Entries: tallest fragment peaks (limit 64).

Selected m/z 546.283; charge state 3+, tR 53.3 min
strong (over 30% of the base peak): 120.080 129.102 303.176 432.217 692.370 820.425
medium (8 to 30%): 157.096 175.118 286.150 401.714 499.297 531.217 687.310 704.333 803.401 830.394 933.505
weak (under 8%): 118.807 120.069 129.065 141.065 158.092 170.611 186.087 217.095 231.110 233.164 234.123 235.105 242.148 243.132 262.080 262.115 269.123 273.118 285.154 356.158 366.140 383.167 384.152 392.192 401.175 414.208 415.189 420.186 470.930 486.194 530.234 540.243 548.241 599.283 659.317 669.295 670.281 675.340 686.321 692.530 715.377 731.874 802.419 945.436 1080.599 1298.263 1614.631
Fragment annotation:
120.080  immonium F
129.102  a_2
157.096  b_2
158.092  y_1-NH3
175.118  y_1
186.087  int(QG)
234.123  int(NF-CO)
242.148  int(LQ)
243.132  int(LE)
262.115  int(NF)
273.118  int(GTN)
285.154  b_3
286.150  y_2-NH3
303.176  y_2
401.175  int(QGTN)
401.714  y_6-H2O²⁺
414.208  y_3-H2O
415.189  y_3-NH3
420.186  int(GTNF)
432.217  y_3
540.243  b_6-NH3
675.340  y_5-NH3
686.321  b_7-H2O
687.310  b_7-NH3
692.370  y_5
704.333  b_7
731.874  y_12-H2O²⁺
802.419  y_6-H2O
803.401  y_6-NH3
820.425  y_6
933.505  y_7
Proposed sequence: GVQGTNFLQFLEQR
Est. probability: 99%
Chemical formula: C73H113N21O22 | Calculated monoisotopic mass: 1635.8369 Da | Share of listed intensity explained: 77% | Bond coverage: 8 of 13 | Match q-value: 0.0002 | Measured neutral mass: 1635.827 Da | Order not shown by the fragments: G1-V2, G4-F7, F10-L11

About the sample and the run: enzyme=trypsin. Fragmentation was carried out by HCD, with Orbitrap Exploris 480 as the instrument.